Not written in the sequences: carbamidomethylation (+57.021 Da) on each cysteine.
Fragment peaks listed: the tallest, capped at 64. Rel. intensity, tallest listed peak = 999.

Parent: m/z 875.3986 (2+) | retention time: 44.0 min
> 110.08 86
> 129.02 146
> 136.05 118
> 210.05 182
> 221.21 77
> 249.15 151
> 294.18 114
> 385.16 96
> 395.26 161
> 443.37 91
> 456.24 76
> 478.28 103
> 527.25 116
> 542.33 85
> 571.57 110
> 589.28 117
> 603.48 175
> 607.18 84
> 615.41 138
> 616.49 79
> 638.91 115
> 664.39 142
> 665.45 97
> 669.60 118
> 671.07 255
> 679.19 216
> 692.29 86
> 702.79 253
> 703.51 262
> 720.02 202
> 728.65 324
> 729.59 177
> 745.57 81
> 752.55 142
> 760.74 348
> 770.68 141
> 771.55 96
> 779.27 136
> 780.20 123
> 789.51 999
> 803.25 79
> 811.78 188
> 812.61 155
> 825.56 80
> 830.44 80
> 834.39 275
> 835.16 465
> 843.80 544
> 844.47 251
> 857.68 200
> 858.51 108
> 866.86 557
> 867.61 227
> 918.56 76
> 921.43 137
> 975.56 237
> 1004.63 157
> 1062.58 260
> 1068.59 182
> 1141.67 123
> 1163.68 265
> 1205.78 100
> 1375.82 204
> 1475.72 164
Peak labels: y2 +FK = 294.18, y3 +T = 395.26, y4 +M(ox) = 542.33, y5 +H = 679.19, y7 +LE = 921.43, y8 +F = 1068.59, y9 +H = 1205.78, y9²⁺ = 603.48, y10²⁺ +A = 638.91, y12²⁺ +GA = 702.79, y13²⁺ +N(deam) = 760.74, b13²⁺ = 728.65, y1-H2O = 129.02, b4-H2O = 385.16, b5-H2O = 456.24, b6-H2O = 527.25, b7-H2O = 664.39, prec-H2O²⁺ = 866.86, imm H = 110.08
Candidate peptides:
  ETN(deam)GAAHFLEHM(ox)TFK, 0.98
Elemental formula: C77H112N20O25S | Monoisotopic mass: 1748.7828 Da | Matched intensity: 29% | Cleavages seen: 10 of 14 | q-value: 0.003 | Source protein: Peptidase M16 family potein, putative (TGME49_236210, A0A125YS93) | Residues: 107-121 | Organism: Toxoplasma gondii | Stretches of unproven order: E1-T2, G4-A5, L9-E10, F14-K15

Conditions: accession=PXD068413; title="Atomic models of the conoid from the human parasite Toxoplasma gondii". Biological source: Toxoplasma gondii. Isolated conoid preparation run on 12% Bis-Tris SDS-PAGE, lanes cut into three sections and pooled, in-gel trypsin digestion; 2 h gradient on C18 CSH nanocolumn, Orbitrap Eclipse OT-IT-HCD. The protease used was trypsin. The instrument was Orbitrap Eclipse. Fragment tolerance: 0.5 m/z.